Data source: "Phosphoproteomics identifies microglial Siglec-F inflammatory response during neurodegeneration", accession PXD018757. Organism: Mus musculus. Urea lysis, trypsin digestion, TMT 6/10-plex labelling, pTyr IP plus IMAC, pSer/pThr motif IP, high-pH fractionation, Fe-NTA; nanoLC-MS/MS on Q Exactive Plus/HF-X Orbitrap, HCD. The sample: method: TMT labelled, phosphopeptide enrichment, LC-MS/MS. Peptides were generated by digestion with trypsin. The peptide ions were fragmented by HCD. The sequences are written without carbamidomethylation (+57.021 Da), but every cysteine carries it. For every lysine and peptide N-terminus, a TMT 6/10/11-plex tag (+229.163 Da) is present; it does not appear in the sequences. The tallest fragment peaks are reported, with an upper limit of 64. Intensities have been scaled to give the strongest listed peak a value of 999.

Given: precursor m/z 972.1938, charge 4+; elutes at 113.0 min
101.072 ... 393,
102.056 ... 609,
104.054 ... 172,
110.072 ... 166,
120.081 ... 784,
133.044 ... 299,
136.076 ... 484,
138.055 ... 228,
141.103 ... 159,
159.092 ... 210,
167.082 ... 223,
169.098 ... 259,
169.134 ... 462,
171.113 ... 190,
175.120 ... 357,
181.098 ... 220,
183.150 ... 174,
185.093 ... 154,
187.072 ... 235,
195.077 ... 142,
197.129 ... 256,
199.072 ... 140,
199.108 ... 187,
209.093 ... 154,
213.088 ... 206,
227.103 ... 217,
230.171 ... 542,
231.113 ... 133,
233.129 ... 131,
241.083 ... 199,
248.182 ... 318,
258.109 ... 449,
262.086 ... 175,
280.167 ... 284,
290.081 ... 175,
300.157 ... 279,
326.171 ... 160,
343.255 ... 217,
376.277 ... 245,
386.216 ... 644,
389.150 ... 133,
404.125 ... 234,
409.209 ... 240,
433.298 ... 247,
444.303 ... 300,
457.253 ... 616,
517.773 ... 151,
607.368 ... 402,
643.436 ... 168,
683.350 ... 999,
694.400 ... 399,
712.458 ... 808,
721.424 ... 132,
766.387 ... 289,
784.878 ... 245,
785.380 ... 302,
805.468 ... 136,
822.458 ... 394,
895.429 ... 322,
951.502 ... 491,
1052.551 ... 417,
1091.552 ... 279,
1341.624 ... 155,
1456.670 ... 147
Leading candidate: LTYSQETCENLQEMLGELFT(ph)PVET(ph)PEAPNR
Match probability: 0.99
Lower-ranked matches: n/a
Modified residues: phosphorylation on T20 and phosphorylation on T24 | Calculated mass: 3884.7130 Da | Observed mass: 3884.746 Da | Order not shown by the fragments: C8-E9, N10-T24, P25-E26, P28-N29
Assigned peaks: 101.072 -> imm Q, 102.056 -> imm E, 104.054 -> imm M, 120.081 -> imm F, 133.044 -> imm C(cam), 136.076 -> imm Y, 141.103 -> int. AP-28, 169.098 -> int. AP, 169.134 -> int. PV-28, 171.113 -> int. LG, 175.120 -> y1, 187.072 -> int. GE, 197.129 -> int. PV, 199.108 -> int. PE-28, 209.093 -> int. PE-18, 227.103 -> int. PE, 230.171 -> intact tag, 258.109 -> int. QE, 262.086 -> int. TC, 290.081 -> int. CE, 300.157 -> int. LGE, 326.171 -> int. PVE, 343.255 -> b1, 386.216 -> y3, 389.150 -> int. QEM, 404.125 -> int. CEN, 444.303 -> b2, 457.253 -> y4, 607.368 -> b3, 683.350 -> y6, 694.400 -> b4, 766.387 -> y7-98, 822.458 -> b5, 895.429 -> y8-98, 951.502 -> b6, 1052.551 -> b7, 1091.552 -> y10-98, 1341.624 -> b9